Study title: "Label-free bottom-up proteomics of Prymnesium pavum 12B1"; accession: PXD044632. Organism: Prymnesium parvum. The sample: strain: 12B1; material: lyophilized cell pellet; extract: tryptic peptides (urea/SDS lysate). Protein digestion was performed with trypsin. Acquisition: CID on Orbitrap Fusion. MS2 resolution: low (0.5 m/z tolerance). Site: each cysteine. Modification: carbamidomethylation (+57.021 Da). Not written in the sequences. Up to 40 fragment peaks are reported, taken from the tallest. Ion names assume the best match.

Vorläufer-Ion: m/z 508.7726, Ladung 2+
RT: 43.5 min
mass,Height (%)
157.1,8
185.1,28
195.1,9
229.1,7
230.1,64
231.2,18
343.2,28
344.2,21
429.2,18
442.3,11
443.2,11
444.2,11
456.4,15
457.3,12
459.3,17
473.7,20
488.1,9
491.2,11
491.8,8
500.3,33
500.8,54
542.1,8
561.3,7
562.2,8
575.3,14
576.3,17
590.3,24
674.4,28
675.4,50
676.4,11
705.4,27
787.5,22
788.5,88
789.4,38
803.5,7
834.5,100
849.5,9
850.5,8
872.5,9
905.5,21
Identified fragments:
230.1 → b2
343.2 → b3
442.3 → b4
444.2 → y4
575.3 → y5
674.4 → y6
787.5 → y7
Interpretation: TQIVMPAEK
Confidence: very high, 98%
Elemental formula: C44H77N11O14S
Monoisotopic mass: 1015.5372 Da
Mass error: -6.5 ppm
Share of listed intensity explained: 20%
Bonds covered: 4 of 8
From protein: Acyl-[acyl-carrier-protein] desaturase (AB1Y20_017947, A0AB34JQP6)
Taxon: Prymnesium parvum
Neutral mass: 1015.531 Da
Stretches of unproven order: T1-Q2, P6-K9